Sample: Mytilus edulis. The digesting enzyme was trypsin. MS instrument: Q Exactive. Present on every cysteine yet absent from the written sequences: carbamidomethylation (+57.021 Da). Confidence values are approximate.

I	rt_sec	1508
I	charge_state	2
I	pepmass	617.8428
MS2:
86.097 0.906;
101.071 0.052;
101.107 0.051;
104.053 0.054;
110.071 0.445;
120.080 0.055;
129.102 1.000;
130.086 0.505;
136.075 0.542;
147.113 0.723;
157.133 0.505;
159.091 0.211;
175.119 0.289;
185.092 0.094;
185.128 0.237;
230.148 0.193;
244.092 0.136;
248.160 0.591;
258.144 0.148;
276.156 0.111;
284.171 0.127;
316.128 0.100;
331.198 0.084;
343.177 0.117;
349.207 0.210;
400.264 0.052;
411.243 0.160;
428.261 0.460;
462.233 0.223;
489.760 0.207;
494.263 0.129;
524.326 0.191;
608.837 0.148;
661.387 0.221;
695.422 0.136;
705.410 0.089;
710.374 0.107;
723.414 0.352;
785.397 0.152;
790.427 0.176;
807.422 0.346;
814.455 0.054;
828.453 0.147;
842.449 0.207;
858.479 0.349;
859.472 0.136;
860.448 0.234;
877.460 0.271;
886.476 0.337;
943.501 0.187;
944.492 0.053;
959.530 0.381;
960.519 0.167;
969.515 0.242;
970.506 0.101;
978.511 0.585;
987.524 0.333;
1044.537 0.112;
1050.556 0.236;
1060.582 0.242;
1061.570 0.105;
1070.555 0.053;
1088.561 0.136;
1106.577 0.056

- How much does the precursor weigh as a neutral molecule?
  The value is 1233.671 Da, the product of (m/z − 1.00728) and 2.

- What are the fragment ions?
  86.10 -> imm. L/I; 101.11 -> imm. K; 129.10 -> y1-H2O; 130.09 -> y1-NH3; 136.08 -> imm. Y; 147.11 -> y1; 157.13 -> a2; 185.13 -> b2; 230.15 -> y2-H2O; 248.16 -> y2; 331.20 -> y3-H2O; 349.21 -> y3; 400.26 -> a4; 428.26 -> b4; 494.26 -> b9++; 608.84 -> precursor-H2O++; 695.42 -> a7; 710.37 -> y6; 723.41 -> b7; 807.42 -> y7; 858.48 -> a8; 886.48 -> b8; 959.53 -> a9; 969.52 -> b9-H2O; 970.51 -> b9-NH3; 987.52 -> b9; 1050.56 -> y9; 1070.56 -> b10-H2O

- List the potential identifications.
  ALSRPPTYTTK (confidence 99%)
Probably co-isolated: SGITSEHLHVR, charge 2, m/z 618.33; its peaks: 175.12 -> y1; 258.14 -> b3; 411.24 -> y3; 524.33 -> y4; 661.39 -> y5; 790.43 -> y6; 877.46 -> y7; 978.51 -> y8